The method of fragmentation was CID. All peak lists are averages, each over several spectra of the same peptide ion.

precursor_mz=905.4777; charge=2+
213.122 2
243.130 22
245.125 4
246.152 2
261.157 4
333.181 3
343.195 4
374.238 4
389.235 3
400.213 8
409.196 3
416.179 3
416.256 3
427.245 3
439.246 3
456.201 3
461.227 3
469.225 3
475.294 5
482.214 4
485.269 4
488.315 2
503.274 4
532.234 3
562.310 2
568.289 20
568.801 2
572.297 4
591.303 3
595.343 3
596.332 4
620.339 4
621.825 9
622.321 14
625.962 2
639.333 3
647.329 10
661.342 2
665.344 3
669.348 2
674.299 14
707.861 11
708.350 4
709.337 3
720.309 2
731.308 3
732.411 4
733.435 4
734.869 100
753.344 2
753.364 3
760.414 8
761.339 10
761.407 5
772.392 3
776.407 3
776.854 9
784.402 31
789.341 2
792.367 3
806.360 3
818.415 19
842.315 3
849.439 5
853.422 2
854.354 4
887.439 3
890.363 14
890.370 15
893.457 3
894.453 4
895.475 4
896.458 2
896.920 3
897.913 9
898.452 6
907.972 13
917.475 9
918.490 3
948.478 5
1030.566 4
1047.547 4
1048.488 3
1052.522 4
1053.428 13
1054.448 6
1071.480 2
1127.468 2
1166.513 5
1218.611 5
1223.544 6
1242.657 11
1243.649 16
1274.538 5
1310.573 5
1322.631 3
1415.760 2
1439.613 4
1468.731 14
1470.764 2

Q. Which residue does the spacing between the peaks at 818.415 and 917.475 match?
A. Here the gap is 99.060, a match for valine (V) with its residue mass of 99.068.

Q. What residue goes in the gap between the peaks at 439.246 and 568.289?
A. The step is 129.043; glutamate (E) has residue mass 129.043 and matches it.

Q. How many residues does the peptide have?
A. 17 residues in total.

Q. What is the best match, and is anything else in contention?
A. IEVPEPDIVGSGEVIEK
Confidence: 0.99
Next best: none

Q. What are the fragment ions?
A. 389.235: y3+ | 761.407: y7+ | 818.415: y8+ | 917.475: y9+ | 1030.566: y10+ | 1242.657: y12+ | 621.825: y12++ | 1468.731: y14+ | 734.869: y14++ | 784.402: y15++ | 243.130: b2+ | 439.246: b4+ | 568.289: b5+ | 665.344: b6+ | 893.457: b8+ | 1322.631: b13+ | 647.329: b6-H2O+ | 896.458: precursor-H2O++ | 918.490: y9+ iso1 | 1243.649: y12+ iso1

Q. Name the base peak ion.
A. The ion at m/z 734.869 is y14++, corresponding to the last 14 residues (PEPDIVGSGEVIEK), charge 2+.

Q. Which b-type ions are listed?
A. b2, b4, b5, b6, b8 and b13.

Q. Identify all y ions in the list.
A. y3, y7, y8, y9, y10, y12, y14 and y15.